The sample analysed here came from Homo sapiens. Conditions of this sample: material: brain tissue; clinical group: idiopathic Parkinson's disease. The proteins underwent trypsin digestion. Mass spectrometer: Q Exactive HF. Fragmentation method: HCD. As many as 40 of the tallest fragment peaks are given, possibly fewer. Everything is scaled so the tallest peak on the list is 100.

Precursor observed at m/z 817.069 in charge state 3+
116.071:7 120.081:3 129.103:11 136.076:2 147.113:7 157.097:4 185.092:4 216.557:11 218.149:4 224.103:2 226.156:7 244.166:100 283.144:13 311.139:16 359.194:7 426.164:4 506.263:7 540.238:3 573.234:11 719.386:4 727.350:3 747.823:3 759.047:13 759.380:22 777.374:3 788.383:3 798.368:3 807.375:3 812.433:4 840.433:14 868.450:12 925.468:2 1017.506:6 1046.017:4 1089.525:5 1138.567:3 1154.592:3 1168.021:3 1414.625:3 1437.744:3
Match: SSPSGPSNPSNPSVEEKLEHLEK
How sure: 90%
Modifications: none | Molecular formula: C103H165N29O40 | Matched intensity: 27% | Source protein: BRI3-binding protein (BRI3BP, Q8WY22)
Peak labels:
- y_1-H2O, 129.10
- y_1, 147.11
- y_12++, 719.39
- y_21+++, 759.05
- y_21+++ isotope, 759.38
- y_15++, 868.45
- y_16++, 925.47
- y_18++, 1017.51
- y_19++, 1046.02
- y_20++, 1089.53
- y_9, 1154.59
- y_12, 1437.74